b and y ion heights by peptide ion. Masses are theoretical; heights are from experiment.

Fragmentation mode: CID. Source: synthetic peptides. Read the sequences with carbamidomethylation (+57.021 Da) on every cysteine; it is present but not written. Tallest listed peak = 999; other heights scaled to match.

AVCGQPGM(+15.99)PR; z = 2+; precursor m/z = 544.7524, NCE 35
171.113 10 b2+
175.119 9 y1+
272.172 158 y2+
287.144 1 y5++
331.143 134 b3+
351.174 4 y6++
379.684 1 y7++
388.165 27 b4+
419.207 21 y3+
459.700 555 y8++
476.229 25 y4+
509.234 33 y9++
516.224 487 b5+
573.281 999 y5+
613.276 15 b6+
670.298 20 b7+
701.340 59 y6+
758.361 226 y7+
817.333 180 b8+
914.386 4 b9+
918.392 90 y8+

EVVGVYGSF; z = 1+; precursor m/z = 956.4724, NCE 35
310.140 166 y3+
328.187 16 b3+
385.208 190 b4+
473.203 458 y4+
484.277 539 b5+
572.271 133 y5+
629.293 974 y6+
647.340 699 b6+
704.361 433 b7+
728.361 977 y7+
791.393 999 b8+

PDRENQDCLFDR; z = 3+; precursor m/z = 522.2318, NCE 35
175.119 107 y1+
185.098 9 b3++
213.087 33 b2+
219.111 8 y3++
249.619 10 b4++
275.653 56 y4++
290.146 117 y2+
306.640 51 b5++
355.668 81 y5++
369.188 67 b3+
370.670 183 b6++
413.182 29 y6++
428.183 904 b7++
437.214 999 y3+
477.211 38 y7++
498.231 68 b4+
508.199 232 b8++
534.232 18 y8++
550.298 638 y4+
564.741 97 b9++
598.754 8 y9++
612.274 143 b5+
638.275 25 b10++
676.804 114 y10++
695.788 199 b11++
710.329 588 y5+
734.318 221 y11++
740.332 105 b6+
825.356 281 y6+
855.359 93 b7+
953.415 17 y7+
1015.390 25 b8+
1067.458 7 y8+
1128.474 4 b9+

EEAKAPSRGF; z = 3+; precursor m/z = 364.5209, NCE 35
166.086 20 y1+
190.108 1 y3++
229.616 3 b4++
265.134 2 b5++
313.661 60 b6++
330.130 3 b3+
379.209 37 y3+
381.716 722 y7++
417.235 999 y8++
458.225 3 b4+
463.738 40 b9++
466.241 415 y4+
481.756 9 y9++
529.262 4 b5+
563.294 617 y5+
626.314 1 b6+
634.331 55 y6+
762.426 1 y7+

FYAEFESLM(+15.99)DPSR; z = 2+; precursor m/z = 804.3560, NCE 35
262.151 29 y2+
311.139 202 b2+
359.204 571 y3+
367.679 3 y6++
382.176 114 b3+
411.195 20 y7++
474.231 364 y4+
511.219 219 b4+
549.250 56 y9++
613.772 94 y10++
621.266 661 y5+
649.290 355 y11++
658.287 275 b5+
730.822 77 y12++
734.350 585 y6+
787.330 672 b6+
821.382 999 y7+
874.362 185 b7+
950.425 607 y8+
987.446 267 b8+
1097.493 602 y9+
1134.481 270 b9+
1226.536 284 y10+
1249.508 326 b10+
1297.573 295 y11+
1346.561 24 b11+
1433.593 78 b12+
1460.636 6 y12+

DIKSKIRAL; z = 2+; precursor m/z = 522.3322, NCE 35
203.139 12 y2+
229.118 14 b2+
236.666 1 y4++
343.216 14 b6++
344.229 24 y6++
357.213 31 b3+
359.240 71 y3+
408.277 504 y7++
421.266 72 b7++
444.245 65 b4+
456.785 183 b8++
464.819 999 y8++
472.324 137 y4+
572.340 24 b5+
600.419 136 y5+
685.424 23 b6+
687.451 561 y6+
815.546 96 y7+
841.525 5 b7+
912.562 11 b8+
928.630 1 y8+

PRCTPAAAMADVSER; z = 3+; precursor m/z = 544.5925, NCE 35
175.119 117 y1+
196.100 5 y3++
254.161 31 b2+
258.123 49 b4++
303.148 21 y5++
304.162 79 y2+
342.168 90 b6++
377.687 213 b7++
391.194 346 y3+
404.187 249 y7++
413.205 856 b8++
414.192 156 b3+
439.705 215 y8++
475.224 73 y9++
478.726 999 b9++
490.262 268 y4+
514.244 971 b10++
515.240 265 b4+
559.269 49 y11++
571.758 360 b11++
605.289 650 y5+
612.292 44 b5+
621.292 474 b12++
664.808 171 b13++
676.326 763 y6+
683.329 116 b6+
729.329 105 b14++
754.366 135 b7+
767.859 104 y14++
807.367 303 y7+
825.404 255 b8+
878.404 91 y8+
949.441 17 y9+
956.444 36 b9+
1020.478 17 y10+
1027.481 2 b10+
1142.508 10 b11+
1218.578 3 y12+

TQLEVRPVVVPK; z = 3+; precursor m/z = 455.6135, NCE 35
147.113 1 y1+
230.114 159 b2+
244.166 19 y2+
271.189 1 y5++
319.715 5 y6++
343.198 30 b3+
343.234 30 y3+
364.208 15 b6++
397.766 13 y7++
442.302 3 y4+
447.300 156 y8++
462.269 1 b8++
472.240 16 b4+
511.803 154 b9++
511.821 154 y9++
541.371 1 y5+
561.338 10 b10++
568.364 999 y10++
571.309 1 b5+
609.864 3 b11++
632.393 42 y11++
638.424 18 y6+
727.410 3 b6+
794.525 1 y7+
893.593 11 y8+
1022.599 3 b9+
1022.636 3 y9+
1121.668 1 b10+

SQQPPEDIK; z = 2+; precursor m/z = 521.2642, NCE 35
147.113 2 y1+
216.098 254 b2+
252.637 1 y4++
260.197 70 y2+
301.163 14 y5++
344.156 294 b3+
375.224 24 y3+
413.719 79 y7++
441.209 13 b4+
477.748 14 y8++
504.266 31 y4+
538.262 2 b5+
601.319 43 y5+
667.305 15 b6+
698.372 999 y6+
782.332 145 b7+
826.430 332 y7+
895.416 27 b8+
954.489 1 y8+

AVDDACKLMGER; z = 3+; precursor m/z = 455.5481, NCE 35
171.113 58 b2+
175.119 7 y1+
181.095 3 y3++
246.615 8 y4++
286.140 12 b3+
303.157 3 y5++
304.162 3 y2+
361.183 84 y3+
367.205 11 y6++
380.668 9 b7++
401.167 11 b4+
437.210 81 b8++
447.220 37 y7++
472.204 12 b5+
482.739 34 y8++
492.223 58 y4+
502.731 19 b9++
531.241 3 b10++
540.252 55 y9++
595.763 2 b11++
597.766 999 y10++
605.308 9 y5+
632.234 5 b6+
647.300 29 y11++
733.403 1 y6+
760.329 10 b7+
873.413 15 b8+
893.433 1 y7+
964.470 1 y8+
1061.475 1 b10+